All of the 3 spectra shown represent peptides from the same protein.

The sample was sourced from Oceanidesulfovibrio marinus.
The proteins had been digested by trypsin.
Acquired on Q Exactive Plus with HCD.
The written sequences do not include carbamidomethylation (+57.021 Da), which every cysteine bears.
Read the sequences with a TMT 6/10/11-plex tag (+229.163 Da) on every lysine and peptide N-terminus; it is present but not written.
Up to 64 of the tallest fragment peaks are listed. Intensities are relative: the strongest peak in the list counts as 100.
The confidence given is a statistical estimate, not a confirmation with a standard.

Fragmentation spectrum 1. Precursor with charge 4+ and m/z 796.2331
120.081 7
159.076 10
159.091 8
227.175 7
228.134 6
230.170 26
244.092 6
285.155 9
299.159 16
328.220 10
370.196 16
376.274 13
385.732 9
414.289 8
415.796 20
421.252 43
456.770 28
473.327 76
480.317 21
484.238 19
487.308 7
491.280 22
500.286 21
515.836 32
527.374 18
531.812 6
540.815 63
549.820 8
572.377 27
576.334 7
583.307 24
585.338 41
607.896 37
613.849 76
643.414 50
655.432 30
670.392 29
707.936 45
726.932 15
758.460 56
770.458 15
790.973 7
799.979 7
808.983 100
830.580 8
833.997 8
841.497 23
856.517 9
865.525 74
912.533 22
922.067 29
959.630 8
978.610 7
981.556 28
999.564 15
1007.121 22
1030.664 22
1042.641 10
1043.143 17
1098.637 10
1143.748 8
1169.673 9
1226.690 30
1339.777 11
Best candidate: IALQN[Deamidated]AASVAGLLLTTEAAIAEKPK
Est. probability: 99%
Ion assignments: y11^2 808.98, y2 473.33, y12^2 865.53, y10^2 758.46, y8^2 643.41, y9^2 707.94, y7^2 607.90, y5^2 515.84, b11 1226.69, b4 655.43, y13^2 922.07, b8-18 981.56, y6^2 572.38, whole tag 230.17, b6 841.50, b7 912.53, y5 1030.66, y15^2 1007.12, y4^2 480.32, y3^2 415.80, b3 527.37, y16^2 M+1 1043.14, b8 999.56, b5 770.46, y1 376.27, b12 1339.78, internal-LLT 328.22, y16^2 1042.64, internal-AS 159.08, b9 1098.64, b10 1169.67, y12-18^2 856.52, b2 414.29, y4 959.63, y6 1143.75, y3 830.58, y11-18^2 799.98, internal-EK 487.31, y14^2 978.61, internal-LL 227.18, internal-VAG 228.13, internal-QN[Deamidated] 244.09

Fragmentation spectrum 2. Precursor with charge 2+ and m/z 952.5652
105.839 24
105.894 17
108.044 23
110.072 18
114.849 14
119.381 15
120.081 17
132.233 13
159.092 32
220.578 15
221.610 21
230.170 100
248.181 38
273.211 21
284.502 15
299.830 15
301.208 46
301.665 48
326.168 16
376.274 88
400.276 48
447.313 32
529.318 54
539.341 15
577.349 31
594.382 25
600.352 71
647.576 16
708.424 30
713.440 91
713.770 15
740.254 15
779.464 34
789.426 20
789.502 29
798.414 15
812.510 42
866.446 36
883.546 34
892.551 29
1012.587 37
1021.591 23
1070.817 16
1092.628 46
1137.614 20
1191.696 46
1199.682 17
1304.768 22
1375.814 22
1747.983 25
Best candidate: AVEAIVAELANFAK
Est. probability: 99%
Ion assignments: whole tag 230.17, b5 713.44, y1 376.27, b4 600.35, b3 529.32, b2 400.28, y8 1092.63, y9 1191.70, b1 301.21, b6 812.51, b8 1012.59, y5 779.46, b7 883.55, y2 447.31, y4 708.42, y6 892.55, y3 594.38, y7 1021.59, y10 1304.77, y11 1375.81, a1 273.21, imm(F) 120.08

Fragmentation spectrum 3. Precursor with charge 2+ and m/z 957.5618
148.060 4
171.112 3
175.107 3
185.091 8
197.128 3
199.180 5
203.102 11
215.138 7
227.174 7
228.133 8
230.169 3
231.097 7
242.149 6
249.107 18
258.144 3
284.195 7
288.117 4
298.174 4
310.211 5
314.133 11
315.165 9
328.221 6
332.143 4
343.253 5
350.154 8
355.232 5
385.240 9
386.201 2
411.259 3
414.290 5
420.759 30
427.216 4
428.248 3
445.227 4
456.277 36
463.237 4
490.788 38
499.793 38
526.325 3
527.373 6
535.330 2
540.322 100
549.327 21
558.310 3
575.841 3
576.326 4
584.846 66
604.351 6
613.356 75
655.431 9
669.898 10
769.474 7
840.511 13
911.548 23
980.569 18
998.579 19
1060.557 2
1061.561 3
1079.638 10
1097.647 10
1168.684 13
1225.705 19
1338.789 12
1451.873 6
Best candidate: IALQNAASVAGLLLTTE
Est. probability: 99%
Ion assignments: b7 911.55, b11 1225.71, b8 998.58, y2 249.11, b8-18 980.57, b10 1168.68, b6 840.51, b12 1338.79, b9-18 1079.64, b9 1097.65, internal-SVAG 315.17, b4 655.43, y3 350.15, internal-VAG 228.13, b5 769.47, y2-18 231.10, internal-GLL 284.20, b13 1451.87, internal-LLT 328.22, internal-AGL 242.15, b3 527.37, internal-AGLL 355.23, b2 414.29, b1 343.25, internal-LLT-18 310.21, y4 463.24, y1 148.06, y3-18 332.14, y4-18 445.23, y5 576.33, y5-18 558.31, whole tag 230.17, internal-ASV 258.14

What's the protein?
Chaperonin GroEL (groL, A0A6P1ZMB9).

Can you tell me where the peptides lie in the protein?
AVEAIVAELANFAK (122-135), IALQNAASVAGLLLTTE (502-518), IALQNAASVAGLLLTTEAAIAEKPK (502-526).

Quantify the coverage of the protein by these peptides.
They cover 7% of the protein, 39 of its 548 residues.